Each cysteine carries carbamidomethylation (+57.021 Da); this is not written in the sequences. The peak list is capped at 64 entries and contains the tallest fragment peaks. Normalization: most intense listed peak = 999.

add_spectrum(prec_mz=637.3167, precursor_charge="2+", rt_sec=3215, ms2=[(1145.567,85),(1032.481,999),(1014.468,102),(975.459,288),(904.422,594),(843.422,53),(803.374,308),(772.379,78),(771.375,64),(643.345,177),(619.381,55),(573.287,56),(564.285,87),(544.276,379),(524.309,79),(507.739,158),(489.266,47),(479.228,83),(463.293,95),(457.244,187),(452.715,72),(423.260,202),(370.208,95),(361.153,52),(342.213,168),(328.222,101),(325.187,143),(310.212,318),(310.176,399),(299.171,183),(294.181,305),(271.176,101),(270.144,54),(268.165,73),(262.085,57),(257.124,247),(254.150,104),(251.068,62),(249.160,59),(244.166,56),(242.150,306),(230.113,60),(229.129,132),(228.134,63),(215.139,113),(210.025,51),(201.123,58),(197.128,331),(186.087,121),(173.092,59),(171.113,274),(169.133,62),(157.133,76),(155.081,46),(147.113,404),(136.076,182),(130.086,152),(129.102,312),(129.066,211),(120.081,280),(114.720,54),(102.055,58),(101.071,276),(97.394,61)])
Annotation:
y(1) +K 147.11
y(2) +F 294.18
y(3) +Y 457.24
y(4) +S 544.28
y(5) +V 643.35
y(6) +C 803.37
y(7) +T 904.42
y(7)²⁺ 452.72
y(8) +A 975.46
y(9) +G 1032.48
y(10) +L 1145.57
y(10)²⁺ 573.29
b(2) +GA 129.07
b(3) +L 242.15
b(4) +G 299.17
b(5) +A 370.21
y(1)-H2O 129.10
y(1)-NH3 130.09
y(8)-H2O²⁺ 479.23
y(9)-H2O 1014.47
y(9)-H2O²⁺ 507.74
y(10)-H2O²⁺ 564.29
a(2) 101.07
a(4) 271.18
a(5) 342.21
int AT-H2O 155.08
int LG 171.11
int AT 173.09
int GAT 230.11
int TC 262.09
int TCV 361.15
F immonium 120.08
Y immonium 136.08
Suggested sequence: GALGATCVSYFK
Posterior probability: 0.99
Competing matches: none close
PTMs: only the fixed ones
Chemical formula: C57H88N14O17S
Calculated monoisotopic mass: 1272.6173 Da
Explained intensity: 67%
Cleavages seen: 10 of 11
Source protein: Dihydropteridine reductase (PLOB_00025115, A0ABN8MTD1)
Protein's organism: Porites lobata
Stretches of unproven order: G1-A2

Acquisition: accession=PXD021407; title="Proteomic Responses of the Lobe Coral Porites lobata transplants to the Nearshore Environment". Taxonomy: Porites lobata. Recorded for this sample: material: coral fragment; extract: host S9 post-mitochondrial protein fraction, tryptic digest. The protease here was trypsin. Fragmentation by HCD; spectra measured on Q Exactive.